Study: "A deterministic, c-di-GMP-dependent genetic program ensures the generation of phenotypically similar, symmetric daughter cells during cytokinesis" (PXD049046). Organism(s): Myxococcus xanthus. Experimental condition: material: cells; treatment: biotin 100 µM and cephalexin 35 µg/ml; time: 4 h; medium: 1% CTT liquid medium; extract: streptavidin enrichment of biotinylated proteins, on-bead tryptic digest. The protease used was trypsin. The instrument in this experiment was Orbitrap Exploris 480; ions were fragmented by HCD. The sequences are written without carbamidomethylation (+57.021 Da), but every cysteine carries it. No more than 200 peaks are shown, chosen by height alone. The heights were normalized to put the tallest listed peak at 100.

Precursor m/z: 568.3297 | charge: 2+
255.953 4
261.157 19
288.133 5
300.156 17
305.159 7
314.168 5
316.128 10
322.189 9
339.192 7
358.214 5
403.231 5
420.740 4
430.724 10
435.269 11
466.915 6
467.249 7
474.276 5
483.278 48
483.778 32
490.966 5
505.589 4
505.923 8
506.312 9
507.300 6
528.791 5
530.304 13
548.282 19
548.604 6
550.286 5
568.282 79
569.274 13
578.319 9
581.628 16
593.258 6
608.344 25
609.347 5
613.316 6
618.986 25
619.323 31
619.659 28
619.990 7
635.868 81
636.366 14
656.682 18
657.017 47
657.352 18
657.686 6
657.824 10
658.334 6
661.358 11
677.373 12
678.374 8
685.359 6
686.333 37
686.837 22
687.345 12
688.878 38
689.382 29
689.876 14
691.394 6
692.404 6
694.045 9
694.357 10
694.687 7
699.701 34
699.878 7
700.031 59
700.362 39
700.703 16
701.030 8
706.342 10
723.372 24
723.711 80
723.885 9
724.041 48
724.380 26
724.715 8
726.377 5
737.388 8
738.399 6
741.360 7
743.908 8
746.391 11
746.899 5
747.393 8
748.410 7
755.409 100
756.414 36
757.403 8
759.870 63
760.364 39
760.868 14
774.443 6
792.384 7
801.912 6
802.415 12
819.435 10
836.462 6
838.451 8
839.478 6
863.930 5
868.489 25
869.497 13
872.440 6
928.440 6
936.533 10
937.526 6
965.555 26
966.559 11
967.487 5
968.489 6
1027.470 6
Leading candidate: GIPIFTFVNK (confidence 99%)
Mods: none
Explained intensity: 19%
Source protein: Peptide chain release factor 3 (prfC, A0AAE6G4P0)
Residues: 133-142
Organism: Myxococcus xanthus
Measured neutral mass: 1134.645 Da
Peak annotations: 261.157 y2, 507.300 y4, 608.344 y5, 755.409 y6, 868.489 y7, 965.555 y8, 483.278 y8++, 737.388 y6-H2O, 474.276 y8-H2O++, 483.778 y8++ M+1, 609.347 y5 M+1, 756.414 y6 M+1, 869.497 y7 M+1, 966.559 y8 M+1